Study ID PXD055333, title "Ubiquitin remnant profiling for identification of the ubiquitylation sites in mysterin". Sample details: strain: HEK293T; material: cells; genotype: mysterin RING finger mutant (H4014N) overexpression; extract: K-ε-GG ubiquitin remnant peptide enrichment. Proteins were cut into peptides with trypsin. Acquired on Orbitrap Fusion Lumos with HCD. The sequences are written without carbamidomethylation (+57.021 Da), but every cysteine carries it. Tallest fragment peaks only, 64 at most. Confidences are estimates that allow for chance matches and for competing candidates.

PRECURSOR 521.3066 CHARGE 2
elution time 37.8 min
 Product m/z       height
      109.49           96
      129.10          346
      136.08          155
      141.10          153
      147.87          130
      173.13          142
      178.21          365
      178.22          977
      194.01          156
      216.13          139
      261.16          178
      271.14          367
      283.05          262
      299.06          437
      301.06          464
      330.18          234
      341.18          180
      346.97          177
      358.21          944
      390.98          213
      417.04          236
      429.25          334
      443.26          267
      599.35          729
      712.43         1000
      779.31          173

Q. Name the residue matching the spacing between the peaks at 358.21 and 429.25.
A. Peak-to-peak difference 71.04; matches alanine (A), residue mass 71.04.

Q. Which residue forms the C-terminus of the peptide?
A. K, lysine.

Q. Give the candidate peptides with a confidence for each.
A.
1. SK[+114.0429]LGLAPNK | very high

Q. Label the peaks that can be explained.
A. 129.10 is y1-H2O, 261.16 is y2, 330.18 is b2, 341.18 is y3-NH3, 358.21 is y3, 429.25 is y4, 443.26 is b3, 599.35 is y6, 712.43 is y7

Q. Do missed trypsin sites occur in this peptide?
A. No missed cleavages.